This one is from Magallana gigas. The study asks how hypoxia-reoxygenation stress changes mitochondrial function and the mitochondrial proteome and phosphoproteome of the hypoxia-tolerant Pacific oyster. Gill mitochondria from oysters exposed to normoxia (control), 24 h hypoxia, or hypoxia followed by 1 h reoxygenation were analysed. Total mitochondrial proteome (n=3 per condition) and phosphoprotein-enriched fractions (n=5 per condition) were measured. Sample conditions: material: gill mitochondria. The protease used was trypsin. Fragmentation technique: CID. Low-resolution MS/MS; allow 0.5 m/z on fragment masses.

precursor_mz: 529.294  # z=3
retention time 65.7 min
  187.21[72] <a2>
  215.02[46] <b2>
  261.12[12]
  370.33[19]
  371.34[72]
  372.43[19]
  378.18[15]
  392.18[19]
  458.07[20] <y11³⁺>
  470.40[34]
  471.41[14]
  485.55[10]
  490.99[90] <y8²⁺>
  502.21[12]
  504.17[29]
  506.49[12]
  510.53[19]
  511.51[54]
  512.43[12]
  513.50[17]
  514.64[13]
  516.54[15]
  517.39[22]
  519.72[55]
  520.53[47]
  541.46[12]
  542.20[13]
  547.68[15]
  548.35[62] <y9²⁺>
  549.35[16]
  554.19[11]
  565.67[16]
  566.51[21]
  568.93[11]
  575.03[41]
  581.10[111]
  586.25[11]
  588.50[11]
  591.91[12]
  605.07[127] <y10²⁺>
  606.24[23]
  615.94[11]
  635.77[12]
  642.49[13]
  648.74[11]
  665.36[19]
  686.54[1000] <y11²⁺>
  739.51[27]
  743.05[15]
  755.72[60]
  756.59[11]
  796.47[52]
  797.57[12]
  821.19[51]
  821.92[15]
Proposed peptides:
* TLYIDLKPFYANK	99%
Modifications: none; Formula: C77H116N16O20; Matched intensity: 55%; Bond coverage: 4 of 12; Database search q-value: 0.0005; Protein match: SCO-spondin (CGI_10022620, K1R459); Protein positions: 232-244; Species: Magallana gigas